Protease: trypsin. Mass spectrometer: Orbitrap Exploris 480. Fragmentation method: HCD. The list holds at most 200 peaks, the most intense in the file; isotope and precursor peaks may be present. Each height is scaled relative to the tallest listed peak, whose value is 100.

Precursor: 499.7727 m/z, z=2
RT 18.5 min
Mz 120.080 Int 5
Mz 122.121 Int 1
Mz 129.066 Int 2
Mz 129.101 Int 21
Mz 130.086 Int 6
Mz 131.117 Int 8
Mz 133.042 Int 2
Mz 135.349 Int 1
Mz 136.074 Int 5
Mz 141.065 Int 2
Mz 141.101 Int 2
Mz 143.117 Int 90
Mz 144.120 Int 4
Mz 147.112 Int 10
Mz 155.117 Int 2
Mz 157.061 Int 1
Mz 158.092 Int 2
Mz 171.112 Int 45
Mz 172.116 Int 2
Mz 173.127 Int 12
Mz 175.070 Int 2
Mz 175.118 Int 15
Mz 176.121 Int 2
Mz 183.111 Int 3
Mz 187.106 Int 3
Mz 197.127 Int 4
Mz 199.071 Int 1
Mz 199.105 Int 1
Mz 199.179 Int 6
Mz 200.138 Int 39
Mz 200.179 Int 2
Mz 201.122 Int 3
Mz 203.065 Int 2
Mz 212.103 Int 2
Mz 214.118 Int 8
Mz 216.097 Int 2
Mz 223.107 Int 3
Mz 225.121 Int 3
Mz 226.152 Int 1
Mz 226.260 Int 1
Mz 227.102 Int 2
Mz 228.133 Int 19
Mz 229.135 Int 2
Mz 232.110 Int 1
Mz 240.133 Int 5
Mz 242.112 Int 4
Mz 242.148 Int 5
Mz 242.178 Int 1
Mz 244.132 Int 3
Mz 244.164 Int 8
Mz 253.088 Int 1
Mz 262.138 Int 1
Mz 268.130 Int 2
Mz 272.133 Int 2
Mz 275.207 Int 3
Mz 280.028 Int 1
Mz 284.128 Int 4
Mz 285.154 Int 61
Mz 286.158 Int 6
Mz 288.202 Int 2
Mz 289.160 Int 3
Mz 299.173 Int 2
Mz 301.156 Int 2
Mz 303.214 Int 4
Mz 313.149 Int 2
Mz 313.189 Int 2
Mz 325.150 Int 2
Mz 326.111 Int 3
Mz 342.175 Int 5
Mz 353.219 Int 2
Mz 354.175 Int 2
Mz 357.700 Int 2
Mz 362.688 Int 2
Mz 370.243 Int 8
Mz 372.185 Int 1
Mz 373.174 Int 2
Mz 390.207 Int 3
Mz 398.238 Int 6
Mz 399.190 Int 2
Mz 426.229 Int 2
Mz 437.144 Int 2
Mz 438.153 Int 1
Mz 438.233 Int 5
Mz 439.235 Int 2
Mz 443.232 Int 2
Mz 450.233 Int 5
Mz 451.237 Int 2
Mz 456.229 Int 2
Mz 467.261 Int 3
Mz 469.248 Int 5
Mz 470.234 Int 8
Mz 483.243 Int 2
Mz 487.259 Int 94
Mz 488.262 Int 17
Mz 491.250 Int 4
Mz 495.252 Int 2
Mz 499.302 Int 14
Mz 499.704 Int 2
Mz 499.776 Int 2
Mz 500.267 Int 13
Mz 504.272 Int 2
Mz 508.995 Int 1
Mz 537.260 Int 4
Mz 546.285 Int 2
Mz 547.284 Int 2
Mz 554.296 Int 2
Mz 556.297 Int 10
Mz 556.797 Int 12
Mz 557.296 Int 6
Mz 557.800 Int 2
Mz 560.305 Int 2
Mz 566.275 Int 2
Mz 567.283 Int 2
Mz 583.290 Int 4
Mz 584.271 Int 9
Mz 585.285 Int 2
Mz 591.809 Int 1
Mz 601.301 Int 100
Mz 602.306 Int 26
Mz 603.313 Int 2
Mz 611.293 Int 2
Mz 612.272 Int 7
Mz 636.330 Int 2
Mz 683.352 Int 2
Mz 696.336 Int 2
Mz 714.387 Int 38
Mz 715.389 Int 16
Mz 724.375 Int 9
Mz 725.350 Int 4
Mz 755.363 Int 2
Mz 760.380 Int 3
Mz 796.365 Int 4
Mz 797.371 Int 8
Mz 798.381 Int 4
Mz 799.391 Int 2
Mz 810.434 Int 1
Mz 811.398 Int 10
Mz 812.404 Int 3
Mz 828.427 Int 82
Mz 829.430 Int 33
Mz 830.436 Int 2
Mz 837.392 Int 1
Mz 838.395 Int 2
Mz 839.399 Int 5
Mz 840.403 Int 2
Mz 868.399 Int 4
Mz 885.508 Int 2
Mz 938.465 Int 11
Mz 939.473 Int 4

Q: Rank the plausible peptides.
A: AVNINPTNR
ID confidence: very strong

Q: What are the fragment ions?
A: 143.117 a2+, 144.120 a2+ 13C, 158.092 y1-NH3+, 171.112 b2+, 172.116 b2+ 13C, 175.118 y1+, 176.121 y1+ 13C, 199.105 internal PT, 200.138 internal NI-CO, 212.103 internal NP, 214.118 internal VN, 216.097 internal TN, 228.133 internal NI, 229.135 internal NI 13C, 244.132 y4++, 268.130 b3-NH3+, 272.133 y2-NH3+, 285.154 b3+, 286.158 b3+ 13C, 289.160 y2+, 301.156 y5++, 313.149 internal NPT, 342.175 internal NIN, 370.243 a4+, 390.207 y3+, 398.238 b4+, 426.229 internal INPT, 469.248 y4-H2O+, 470.234 y4-NH3+, 487.259 y4+, 488.262 y4+ 13C, 495.252 b5-NH3+, 583.290 y5-H2O+, 584.271 y5-NH3+, 601.301 y5+, 602.306 y5+ 13C, 603.313 y5+ 13C2, 714.387 y6+, 715.389 y6+ 13C, 811.398 y7-NH3+, 812.404 y7-NH3+ 13C, 828.427 y7+, 829.430 y7+ 13C, 830.436 y7+ 13C2

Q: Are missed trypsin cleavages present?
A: It has none.

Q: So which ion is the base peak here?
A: That's y5+ at m/z 601.301, in other words the last 5 residues (NPTNR), charge 1+.

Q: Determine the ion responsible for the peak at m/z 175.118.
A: The ion at m/z 175.118 is y1+, corresponding to the last residue (R), charge 1+.